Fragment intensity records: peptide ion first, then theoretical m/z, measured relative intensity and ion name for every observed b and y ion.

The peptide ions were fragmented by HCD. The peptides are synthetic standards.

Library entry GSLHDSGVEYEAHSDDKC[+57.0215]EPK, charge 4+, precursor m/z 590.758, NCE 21
145.061	1	b2
147.113	2	y1
244.166	24	y2
331.171	5	y5++
377.180	13	b8++
388.684	64	y6++
395.204	4	b4
396.177	3	y10+++
439.191	3	y11+++
441.701	19	b9++
493.545	27	y12+++
510.231	3	b5
523.233	8	b10++
533.239	5	y4
536.560	28	y13+++
558.243	12	y9++
569.582	9	y14+++
587.754	12	b11++
593.761	28	y10++
597.263	3	b6
617.600	5	y16+++
654.284	22	b7
655.943	3	y17+++
658.283	45	y11++
663.274	3	b18+++
691.802	4	b13++
701.629	17	y18+++
706.289	35	b19+++
739.324	5	y19+++
739.814	100	y12++
753.353	31	b8
792.832	52	b15++
804.336	71	y13++
850.345	3	b16++
882.395	21	b9
1045.458	3	b10

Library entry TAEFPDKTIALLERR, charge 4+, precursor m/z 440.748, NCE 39
166.114	11	y2++
173.092	74	b2
175.119	100	y1
287.177	4	y4++
302.135	6	b3
331.220	26	y2
343.719	4	y5++
379.238	19	y6++
395.193	2	b7++
435.780	26	y7++
437.930	19	y11+++
460.263	7	y3
486.303	46	y8++
550.351	98	y9++
573.347	9	y4
607.864	60	y10++
656.391	56	y11++
686.431	8	y5
729.925	6	y12++
757.468	14	y6
870.552	7	y7
971.600	5	y8
1214.722	2	y10

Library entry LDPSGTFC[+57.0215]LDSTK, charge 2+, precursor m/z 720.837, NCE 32
147.113	12	y1
229.118	13	b2
248.160	4	y2
335.193	14	y3
435.705	2	y7++
450.219	11	y4
470.225	2	b5
558.255	1	y10++
563.304	8	y5
571.272	2	b6
606.782	100	y11++
664.295	3	y12++
723.334	21	y6
870.403	25	y7
878.371	8	b8
971.450	13	y8
1028.472	45	y9
1115.504	57	y10
1212.557	24	y11
1327.583	2	y12